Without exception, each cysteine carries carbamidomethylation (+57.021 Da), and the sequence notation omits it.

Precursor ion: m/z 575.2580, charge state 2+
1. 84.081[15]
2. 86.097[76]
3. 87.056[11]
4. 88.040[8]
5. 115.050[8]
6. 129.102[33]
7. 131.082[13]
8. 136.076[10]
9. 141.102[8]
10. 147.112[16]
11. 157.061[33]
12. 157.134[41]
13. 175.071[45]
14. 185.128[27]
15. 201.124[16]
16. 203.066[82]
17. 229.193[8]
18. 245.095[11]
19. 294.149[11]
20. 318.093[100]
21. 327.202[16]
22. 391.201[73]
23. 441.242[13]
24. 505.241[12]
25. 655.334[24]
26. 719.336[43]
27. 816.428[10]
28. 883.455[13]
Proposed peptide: SDDLDVNPM(+15.99)K (0.99)
PTMs: oxidation on M9 | Calculated mass: 1148.5020 Da | Mass error: -0.4 ppm | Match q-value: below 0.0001 | Protein: Large ribosomal subunit assembly factor BipA (bipA, A0A0H3C6J8) | Protein positions: 536-545 | Taxon: Caulobacter vibrioides | Observed mass: 1148.501 Da | Order taken from the database: S1-D2, D5-V6
Peak labels: imm K-NH3 84.081, imm L/I 86.097, imm N 87.056, imm D 88.040, y1-H2O 129.102, y1 147.112, a2 175.071, b2 203.066, internal-PM(+15.99) 245.095, y2 294.149, b3 318.093, y3-CH4SO 327.202, y3 391.201, y4-CH4SO 441.242, y4 505.241, y6 719.336, y8-CH4SO 883.455

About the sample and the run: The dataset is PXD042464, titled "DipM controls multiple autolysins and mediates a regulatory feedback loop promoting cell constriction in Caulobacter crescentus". The sample analysed here came from Caulobacter vibrioides. Conditions of this sample: strain: NA1000 derivative; material: cells; extract: anti-FLAG co-immunoprecipitation after formaldehyde crosslinking. The proteins had been digested by trypsin. How were the spectra acquired? On Q Exactive Plus, using HCD.